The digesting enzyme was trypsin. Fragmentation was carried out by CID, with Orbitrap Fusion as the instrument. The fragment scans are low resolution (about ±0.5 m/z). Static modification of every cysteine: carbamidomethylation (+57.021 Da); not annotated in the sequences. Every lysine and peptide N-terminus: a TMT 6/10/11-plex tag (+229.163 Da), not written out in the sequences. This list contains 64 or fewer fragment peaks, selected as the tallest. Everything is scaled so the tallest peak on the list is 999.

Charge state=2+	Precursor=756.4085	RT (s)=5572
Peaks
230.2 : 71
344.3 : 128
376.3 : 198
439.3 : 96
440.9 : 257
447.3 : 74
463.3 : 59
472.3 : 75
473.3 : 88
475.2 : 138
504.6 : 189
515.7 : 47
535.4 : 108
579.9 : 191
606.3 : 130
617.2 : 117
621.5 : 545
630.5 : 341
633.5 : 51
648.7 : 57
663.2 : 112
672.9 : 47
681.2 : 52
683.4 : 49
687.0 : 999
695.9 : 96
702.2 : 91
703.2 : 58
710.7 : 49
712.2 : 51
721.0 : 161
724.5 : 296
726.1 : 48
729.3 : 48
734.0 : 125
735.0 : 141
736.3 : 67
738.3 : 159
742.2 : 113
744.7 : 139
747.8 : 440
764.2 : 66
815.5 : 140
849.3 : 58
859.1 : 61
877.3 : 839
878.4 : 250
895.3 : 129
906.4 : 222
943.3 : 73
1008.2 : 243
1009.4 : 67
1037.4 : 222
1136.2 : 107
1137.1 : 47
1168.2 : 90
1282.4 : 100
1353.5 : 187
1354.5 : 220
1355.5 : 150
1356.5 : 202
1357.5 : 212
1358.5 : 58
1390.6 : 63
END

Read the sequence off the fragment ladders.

Precursor record: m/z 756.4085 | charge 2+ | neutral mass 1510.802 Da.

y ladder from the C-terminus, baseline water + proton = 19.018:
y1 376.3: +357.3 = K(+229.16)
y3 617.2: +240.9 = maybe L/I + Q; order not shown
y5 849.3: +232.1 = maybe M + T; order not shown
y6 906.4: +57.1 = G
y7 1037.4: +131.0 = M
Delta mass, final y ion to intact peptide (MH+): 474.4 = maybe M + N, after taking off the terminal +229.16; order not shown

b ladder, starting at 1.007 for a proton, read from the N-terminus:
b1 344.3: +343.3 = N with the terminal +229.16
b2 475.2: +130.9 = M
b3 606.3: +131.1 = M
b4 663.2: +56.9 = G
b5 764.2: +101.0 = T
b6 895.3: +131.1 = M
b7 1008.2: +112.9 = L/I
From the final b ion to the full peptide (MH+, water subtracted): 485.6 = maybe K(+229.16) + Q; order not shown

Given the precursor mass, the b ion at 1008.2 and the y ion at 376.3 break bonds that are 128.3 apart: Q

The peptide that matches is NMMGTMIQK, with a calculated mass of 1510.808 Da. The ladders do not distinguish L from I.

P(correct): 0.99
Peak identities: 877.3 (b6-H2O); 747.8 (parent-H2O++); 1008.2 (b7); 1037.4 (y7); 906.4 (y6); 376.3 (y1); 475.2 (b2); 606.3 (b3); 895.3 (b6); 344.3 (b1); 617.2 (y3); 663.2 (b4); 447.3 (a2); 1009.4 (b7 isotope); 764.2 (b5); 849.3 (y5)